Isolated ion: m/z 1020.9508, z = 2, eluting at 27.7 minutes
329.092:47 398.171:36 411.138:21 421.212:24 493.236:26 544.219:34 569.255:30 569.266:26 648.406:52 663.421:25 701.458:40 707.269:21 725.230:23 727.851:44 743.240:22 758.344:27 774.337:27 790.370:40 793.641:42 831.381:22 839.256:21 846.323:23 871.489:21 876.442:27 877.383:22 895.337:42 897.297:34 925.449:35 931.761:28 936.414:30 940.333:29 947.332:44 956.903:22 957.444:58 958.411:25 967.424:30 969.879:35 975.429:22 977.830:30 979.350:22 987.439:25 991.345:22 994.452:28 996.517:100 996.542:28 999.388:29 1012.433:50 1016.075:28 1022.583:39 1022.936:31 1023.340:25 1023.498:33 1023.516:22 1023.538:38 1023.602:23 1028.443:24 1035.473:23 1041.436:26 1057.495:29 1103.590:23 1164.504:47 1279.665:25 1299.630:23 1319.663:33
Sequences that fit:
- C[Carbamidomethyl]GQ[Ammonia-loss]EEHDVLLSNEEDRK | 0.40
Precursor neutral mass: 2039.887 Da
Peak assignments:
b3	329.092
y6	790.370
b7	839.256
prec-NH3++	1012.433
b10	1164.504

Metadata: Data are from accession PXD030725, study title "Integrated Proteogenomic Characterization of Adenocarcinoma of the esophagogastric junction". The sample was sourced from Homo sapiens. Protein cleavage by trypsin. Source instrument: autoflex.